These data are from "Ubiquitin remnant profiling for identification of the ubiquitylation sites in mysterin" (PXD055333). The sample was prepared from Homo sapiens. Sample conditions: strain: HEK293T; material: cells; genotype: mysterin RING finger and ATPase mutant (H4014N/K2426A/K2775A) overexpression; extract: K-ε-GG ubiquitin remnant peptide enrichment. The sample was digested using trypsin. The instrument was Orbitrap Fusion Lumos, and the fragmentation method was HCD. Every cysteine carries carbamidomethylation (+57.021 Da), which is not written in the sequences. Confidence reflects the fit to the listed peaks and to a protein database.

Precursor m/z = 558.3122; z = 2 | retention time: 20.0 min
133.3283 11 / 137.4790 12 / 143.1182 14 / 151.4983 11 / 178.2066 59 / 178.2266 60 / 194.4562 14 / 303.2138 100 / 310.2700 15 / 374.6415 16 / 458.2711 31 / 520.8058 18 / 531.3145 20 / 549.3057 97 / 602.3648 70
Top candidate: EAAK(gg)ALDKR - high, 99%
Calculated monoisotopic mass: 1114.6095 Da | Bond coverage: 4 of 8 | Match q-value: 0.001 | Source protein: Small ribosomal subunit protein eS12 (RPS12, P25398) | Protein positions: 37-45 | Order not fixed by the main ion series: E1-A2, A3-K4, L6-D7, K8-R9
Identified fragments:
303.2138: y(2)
458.2711: y(7)^2
531.3145: y(4)
549.3057: prec-H2O^2
602.3648: y(5)